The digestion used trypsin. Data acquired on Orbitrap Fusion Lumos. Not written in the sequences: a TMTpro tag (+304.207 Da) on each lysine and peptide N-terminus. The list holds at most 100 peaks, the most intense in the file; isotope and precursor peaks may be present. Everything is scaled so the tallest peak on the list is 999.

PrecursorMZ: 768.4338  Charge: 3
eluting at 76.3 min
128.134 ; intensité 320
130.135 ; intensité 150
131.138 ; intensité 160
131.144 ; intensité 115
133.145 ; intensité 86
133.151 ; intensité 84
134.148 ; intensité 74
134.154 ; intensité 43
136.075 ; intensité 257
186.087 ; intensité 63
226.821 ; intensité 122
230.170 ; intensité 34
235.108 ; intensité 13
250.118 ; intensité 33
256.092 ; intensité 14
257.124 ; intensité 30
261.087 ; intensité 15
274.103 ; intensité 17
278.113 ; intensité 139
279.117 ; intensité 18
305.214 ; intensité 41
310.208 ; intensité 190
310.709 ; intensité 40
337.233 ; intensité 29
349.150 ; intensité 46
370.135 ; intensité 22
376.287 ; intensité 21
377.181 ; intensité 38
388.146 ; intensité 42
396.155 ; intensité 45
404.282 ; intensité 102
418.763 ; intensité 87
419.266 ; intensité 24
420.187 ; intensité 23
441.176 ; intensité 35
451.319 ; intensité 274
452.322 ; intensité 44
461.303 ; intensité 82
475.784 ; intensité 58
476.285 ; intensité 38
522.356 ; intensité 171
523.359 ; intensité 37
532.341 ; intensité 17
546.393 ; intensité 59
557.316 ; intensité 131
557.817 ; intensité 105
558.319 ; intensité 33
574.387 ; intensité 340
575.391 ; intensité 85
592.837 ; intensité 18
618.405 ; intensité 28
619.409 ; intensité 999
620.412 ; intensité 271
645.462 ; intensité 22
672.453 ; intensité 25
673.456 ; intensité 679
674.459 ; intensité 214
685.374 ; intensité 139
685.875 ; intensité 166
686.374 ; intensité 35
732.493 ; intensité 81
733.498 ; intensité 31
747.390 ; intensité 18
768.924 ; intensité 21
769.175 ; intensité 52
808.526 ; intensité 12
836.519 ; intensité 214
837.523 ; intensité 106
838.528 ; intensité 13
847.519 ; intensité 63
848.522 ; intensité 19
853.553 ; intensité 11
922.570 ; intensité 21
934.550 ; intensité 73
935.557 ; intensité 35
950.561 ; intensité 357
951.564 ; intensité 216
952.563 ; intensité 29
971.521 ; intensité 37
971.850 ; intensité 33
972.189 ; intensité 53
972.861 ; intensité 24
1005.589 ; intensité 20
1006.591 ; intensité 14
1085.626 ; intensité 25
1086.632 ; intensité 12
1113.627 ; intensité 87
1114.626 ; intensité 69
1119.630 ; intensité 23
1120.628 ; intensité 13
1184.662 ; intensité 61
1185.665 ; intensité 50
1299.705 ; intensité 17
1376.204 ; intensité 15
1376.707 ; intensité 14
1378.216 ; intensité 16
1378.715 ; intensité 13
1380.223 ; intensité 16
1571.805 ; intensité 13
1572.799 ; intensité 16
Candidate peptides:
1. VGIVYNYANASDLPAK, 0.99
Theoretical neutral mass: 2302.2818 Da
Error: -1.0 ppm
Share of listed intensity explained: 83%
Measured neutral mass: 2302.280 Da
Interpreted peaks: 128.13 = reporter; 130.14 = reporter; 131.14 = reporter; 131.14 = reporter; 133.15 = reporter; 133.15 = reporter; 134.15 = reporter; 134.15 = reporter; 136.08 = imm(Y); 186.09 = int. AN; 235.11 = int. YA; 250.12 = int. YN-CO; 256.09 = int. ASD-H2O; 257.12 = int. ANA; 274.10 = int. ASD; 278.11 = int. YN; 279.12 = int. YN 13C; 305.21 = tag ion; 310.21 = y3^2; 310.71 = y3^2 13C; 349.15 = int. NYA; 376.29 = a1; 377.18 = int. VYN; 388.15 = int. NASD; 404.28 = b1; 420.19 = int. YANA; 441.18 = int. YNY; 451.32 = y1; 452.32 = y1 13C; 461.30 = b2; 522.36 = y2; 523.36 = y2 13C; 546.39 = a3; 574.39 = b3; 575.39 = b3 13C; 619.41 = y3; 620.41 = y3 13C; 645.46 = a4; 673.46 = b4; 674.46 = b4 13C; 732.49 = y4; 733.50 = y4 13C; 808.53 = a5; 836.52 = b5; 837.52 = b5 13C; 838.53 = b5 13C2; 847.52 = y5; 848.52 = y5 13C; 922.57 = a6; 934.55 = y6; 935.56 = y6 13C; 950.56 = b6; 951.56 = b6 13C; 952.56 = b6 13C2; 1005.59 = y7; 1006.59 = y7 13C; 1085.63 = a7; 1086.63 = a7 13C; 1113.63 = b7; 1114.63 = b7 13C; 1119.63 = y8; 1120.63 = y8 13C; 1184.66 = b8; 1185.67 = b8 13C; 1571.81 = b12; 1572.80 = b12 13C